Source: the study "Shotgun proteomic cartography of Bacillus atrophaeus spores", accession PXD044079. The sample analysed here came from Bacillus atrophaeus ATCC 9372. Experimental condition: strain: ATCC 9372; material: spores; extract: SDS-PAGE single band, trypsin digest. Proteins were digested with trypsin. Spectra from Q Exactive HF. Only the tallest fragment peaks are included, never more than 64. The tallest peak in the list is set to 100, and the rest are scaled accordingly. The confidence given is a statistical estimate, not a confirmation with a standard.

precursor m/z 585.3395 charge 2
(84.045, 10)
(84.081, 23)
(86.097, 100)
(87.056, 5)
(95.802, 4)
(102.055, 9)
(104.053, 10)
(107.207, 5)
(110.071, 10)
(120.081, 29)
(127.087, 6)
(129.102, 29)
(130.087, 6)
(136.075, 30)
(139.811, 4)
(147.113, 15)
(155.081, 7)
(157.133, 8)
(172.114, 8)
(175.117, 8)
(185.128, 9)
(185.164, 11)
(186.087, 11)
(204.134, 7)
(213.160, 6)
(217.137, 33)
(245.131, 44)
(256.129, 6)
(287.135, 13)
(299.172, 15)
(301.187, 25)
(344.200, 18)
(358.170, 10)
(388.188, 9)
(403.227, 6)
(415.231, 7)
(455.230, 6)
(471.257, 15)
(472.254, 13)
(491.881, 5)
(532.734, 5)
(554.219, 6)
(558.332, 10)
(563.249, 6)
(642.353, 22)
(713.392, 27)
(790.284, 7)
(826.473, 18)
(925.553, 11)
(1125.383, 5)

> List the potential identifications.
MLVLAGLGNPGK, 0.99

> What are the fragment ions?
immonium L/I at 86.10, b2 at 245.13, a2 at 217.14, y1-H2O at 129.10, y8 at 713.39, y3 at 301.19, immonium K-NH3 at 84.08, y7 at 642.35, y9 at 826.47, b3 at 344.20, y1 at 147.11, internal-AGLG at 299.17, y5 at 472.25, y10 at 925.55, internal-LV-CO at 185.16, immonium M at 104.05, internal-LA at 185.13, internal-LA-CO at 157.13, internal-PG at 155.08, y4 at 415.23, y2 at 204.13, y5-NH3 at 455.23, internal-LV at 213.16, y1-NH3 at 130.09, internal-PG-CO at 127.09, immonium N at 87.06

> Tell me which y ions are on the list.
y1, y2, y3, y4, y5, y7, y8, y9 and y10.